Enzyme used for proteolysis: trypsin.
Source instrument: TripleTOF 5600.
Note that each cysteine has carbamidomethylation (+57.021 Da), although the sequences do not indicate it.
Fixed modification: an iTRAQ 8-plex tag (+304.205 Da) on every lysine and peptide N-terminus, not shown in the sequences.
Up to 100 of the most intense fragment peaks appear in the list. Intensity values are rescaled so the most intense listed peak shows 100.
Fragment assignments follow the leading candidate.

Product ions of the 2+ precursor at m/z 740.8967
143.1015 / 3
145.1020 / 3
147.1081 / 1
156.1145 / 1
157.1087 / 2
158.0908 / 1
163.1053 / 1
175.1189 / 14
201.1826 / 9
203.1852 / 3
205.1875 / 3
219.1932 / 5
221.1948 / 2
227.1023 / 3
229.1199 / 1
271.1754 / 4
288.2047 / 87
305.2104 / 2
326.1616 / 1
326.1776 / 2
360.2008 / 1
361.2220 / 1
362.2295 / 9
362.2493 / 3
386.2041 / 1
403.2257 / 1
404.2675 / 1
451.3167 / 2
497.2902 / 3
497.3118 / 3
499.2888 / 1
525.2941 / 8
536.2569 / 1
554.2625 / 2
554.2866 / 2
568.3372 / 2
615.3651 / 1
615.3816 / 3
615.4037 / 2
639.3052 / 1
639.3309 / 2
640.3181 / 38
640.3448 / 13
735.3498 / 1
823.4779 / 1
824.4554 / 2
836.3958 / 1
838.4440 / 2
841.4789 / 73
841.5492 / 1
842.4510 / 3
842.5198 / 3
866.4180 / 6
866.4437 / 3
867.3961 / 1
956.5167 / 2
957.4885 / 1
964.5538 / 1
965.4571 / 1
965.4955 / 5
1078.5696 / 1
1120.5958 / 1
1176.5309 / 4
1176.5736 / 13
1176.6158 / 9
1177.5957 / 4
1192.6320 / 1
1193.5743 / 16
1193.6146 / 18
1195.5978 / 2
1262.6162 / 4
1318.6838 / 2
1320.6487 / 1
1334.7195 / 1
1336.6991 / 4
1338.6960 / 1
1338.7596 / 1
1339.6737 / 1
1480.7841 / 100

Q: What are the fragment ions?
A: y1-H2O at 157.11 | y1-NH3 at 158.09 | y1 at 175.12 | PE internal at 227.10 | EV internal at 229.12 | y2-NH3 at 271.18 | y2 at 288.20 | cleaved tag at 305.21 | b1 at 362.23 | y3-NH3 at 386.20 | y3 at 403.23 | a2 at 497.31 | y4-NH3 at 499.29 | b2 at 525.29 | y5 at 615.38 | b3 at 640.32 | y7-H2O at 823.48 | y7-NH3 at 824.46 | y7 at 841.48 | b5 at 866.42 | y8 at 956.52 | b6 at 965.50 | b7 at 1078.57 | b8 at 1193.61 | parent at 1480.78

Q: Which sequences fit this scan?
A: GYDPEVIDIR [secure, 99%]

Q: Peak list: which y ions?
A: y1, y2, y3, y5, y7 and y8.

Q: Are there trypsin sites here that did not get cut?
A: The peptide contains none.

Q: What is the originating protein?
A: pyruvate dehydrogenase (acetyl-transferring) (Ahy_B03g061890, A0A444ZSC1), residues 324 to 333 (other genes whose proteins hold it: 3).